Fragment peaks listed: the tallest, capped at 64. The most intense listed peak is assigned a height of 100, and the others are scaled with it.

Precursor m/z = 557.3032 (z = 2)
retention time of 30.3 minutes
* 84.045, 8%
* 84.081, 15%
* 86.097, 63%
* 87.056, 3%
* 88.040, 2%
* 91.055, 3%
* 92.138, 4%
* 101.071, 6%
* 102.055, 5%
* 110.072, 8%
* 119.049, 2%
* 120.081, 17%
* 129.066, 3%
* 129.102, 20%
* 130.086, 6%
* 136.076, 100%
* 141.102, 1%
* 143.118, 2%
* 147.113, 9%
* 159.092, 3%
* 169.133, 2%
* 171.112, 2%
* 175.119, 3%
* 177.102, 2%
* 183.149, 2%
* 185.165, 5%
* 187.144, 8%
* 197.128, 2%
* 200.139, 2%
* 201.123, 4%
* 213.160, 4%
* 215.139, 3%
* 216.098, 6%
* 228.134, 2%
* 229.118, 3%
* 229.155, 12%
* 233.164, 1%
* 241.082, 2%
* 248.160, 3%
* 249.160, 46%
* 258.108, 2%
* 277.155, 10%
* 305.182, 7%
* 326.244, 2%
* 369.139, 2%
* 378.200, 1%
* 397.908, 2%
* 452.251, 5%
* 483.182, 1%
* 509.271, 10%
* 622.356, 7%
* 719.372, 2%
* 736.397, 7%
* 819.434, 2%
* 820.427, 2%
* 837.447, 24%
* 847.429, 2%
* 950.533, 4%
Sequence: YLTNLGFGTK, very high
Mods: none; Chemical formula: C52H80N12O15; Calculated monoisotopic mass: 1112.5866 Da; Mass error: +4.7 ppm; Share of listed intensity explained: 80%; Order not shown by the fragments: none
Annotated peaks: 84.081 imm K-NH3, 86.097 imm L/I, 87.056 imm N, 120.081 imm F, 129.102 y1-H2O, 130.086 y1-NH3, 136.076 imm Y, 143.118 int LG-CO, 147.113 y1, 171.112 int LG, 187.144 int LT-CO, 197.128 int LT-H2O, 200.139 int NL-CO, 215.139 int LT, 216.098 int TN, 228.134 int NL, 248.160 y2, 249.160 a2, 277.155 b2, 305.182 y3, 378.200 b3, 452.251 y4, 509.271 y5, 622.356 y6, 719.372 y7-NH3, 736.397 y7, 819.434 y8-H2O, 820.427 y8-NH3, 837.447 y8, 950.533 y9

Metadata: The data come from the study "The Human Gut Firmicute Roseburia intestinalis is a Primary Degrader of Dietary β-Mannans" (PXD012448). This one is from Roseburia intestinalis L1-82. Experimental condition: strain: L1-82; genome: PRJNA30005; medium: YCFA with 0.5% acetylated galactoglucomannan; time: mid-exponential phase. Proteins were proteolysed with trypsin. Fragmentation was carried out by HCD, with Q Exactive as the instrument.